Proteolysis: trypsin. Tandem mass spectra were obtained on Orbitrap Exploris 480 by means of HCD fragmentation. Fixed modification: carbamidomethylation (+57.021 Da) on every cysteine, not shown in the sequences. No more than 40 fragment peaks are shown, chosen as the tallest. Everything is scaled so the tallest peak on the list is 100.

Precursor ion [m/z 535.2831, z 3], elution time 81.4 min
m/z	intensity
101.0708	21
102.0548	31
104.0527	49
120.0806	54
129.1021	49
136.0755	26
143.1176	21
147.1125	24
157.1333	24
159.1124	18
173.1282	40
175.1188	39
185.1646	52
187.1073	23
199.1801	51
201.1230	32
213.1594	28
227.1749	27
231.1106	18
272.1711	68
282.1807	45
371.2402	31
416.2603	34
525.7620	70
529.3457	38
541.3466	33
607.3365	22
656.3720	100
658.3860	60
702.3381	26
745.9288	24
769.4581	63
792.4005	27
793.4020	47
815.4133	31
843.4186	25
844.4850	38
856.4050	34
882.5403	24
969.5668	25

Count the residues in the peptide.
It contains 13 residues.

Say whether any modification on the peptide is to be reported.
No, none.

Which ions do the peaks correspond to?
| m/z | ion |
|---|---|
| 658.3860 | y(5) |
| 104.0527 | imm M |
| 173.1282 | a(2) |
| 175.1188 | y(1) |
| 529.3457 | y(4) |
| 416.2603 | y(3) |
| 201.1230 | b(2) |
| 102.0548 | imm E |
| 815.4133 | b(7) |
| 101.0708 | imm Q |

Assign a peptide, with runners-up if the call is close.
SLEKEDLMELLQR
Probability: 99%
Runners-up: none
Probably co-isolated: VSLLDAVPVR, charge 2, m/z 534.82; its peaks: b(2) 187.1073, y(3) 371.2402, y(5) 541.3466, y(6) 656.3720, y(7) 769.4581, y(8) 882.5403, y(9) 969.5668